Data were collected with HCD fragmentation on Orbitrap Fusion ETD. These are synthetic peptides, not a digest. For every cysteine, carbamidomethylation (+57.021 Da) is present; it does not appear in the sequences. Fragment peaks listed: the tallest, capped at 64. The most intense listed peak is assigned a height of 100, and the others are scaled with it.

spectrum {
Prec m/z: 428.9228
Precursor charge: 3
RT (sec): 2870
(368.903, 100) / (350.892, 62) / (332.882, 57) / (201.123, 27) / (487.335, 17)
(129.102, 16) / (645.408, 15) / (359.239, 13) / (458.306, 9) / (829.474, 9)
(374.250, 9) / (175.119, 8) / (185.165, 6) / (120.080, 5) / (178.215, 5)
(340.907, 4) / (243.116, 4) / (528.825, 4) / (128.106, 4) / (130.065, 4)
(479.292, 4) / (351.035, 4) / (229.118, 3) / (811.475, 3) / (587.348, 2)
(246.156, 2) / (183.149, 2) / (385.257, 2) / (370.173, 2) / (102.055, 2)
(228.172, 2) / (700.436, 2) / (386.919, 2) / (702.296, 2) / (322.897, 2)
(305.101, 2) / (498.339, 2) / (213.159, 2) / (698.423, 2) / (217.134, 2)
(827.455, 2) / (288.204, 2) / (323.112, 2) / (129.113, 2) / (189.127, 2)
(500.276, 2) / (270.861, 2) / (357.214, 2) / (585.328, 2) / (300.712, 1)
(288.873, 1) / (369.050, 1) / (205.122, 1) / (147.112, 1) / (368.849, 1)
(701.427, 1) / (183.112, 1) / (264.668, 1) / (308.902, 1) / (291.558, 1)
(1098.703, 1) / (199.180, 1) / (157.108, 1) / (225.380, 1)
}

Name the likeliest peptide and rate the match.
DIVKELEVAIR
Reliability: high

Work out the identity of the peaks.
immonium E = 102.055, immonium R = 129.113, y(1)-H2O = 157.108, y(1) = 175.119, a(2) = 201.123, b(2) = 229.118, y(2) = 288.204, y(3) = 359.239, y(4) = 458.306, y(8)++ = 479.292, y(9)++ = 528.825, b(5) = 585.328, y(5) = 587.348, y(6) = 700.436, y(7)-H2O = 811.475, b(7) = 827.455, y(7) = 829.474

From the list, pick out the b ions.
b2, b5 and b7.

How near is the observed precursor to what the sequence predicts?
Referenced to the computed m/z of 428.9222, the error is +1.3 ppm.

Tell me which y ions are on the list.
y1, y2, y3, y4, y5, y6, y7, y8 and y9.

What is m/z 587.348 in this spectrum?
What appears at m/z 587.348 is y(5), namely the last 5 residues (EVAIR), charge 1+.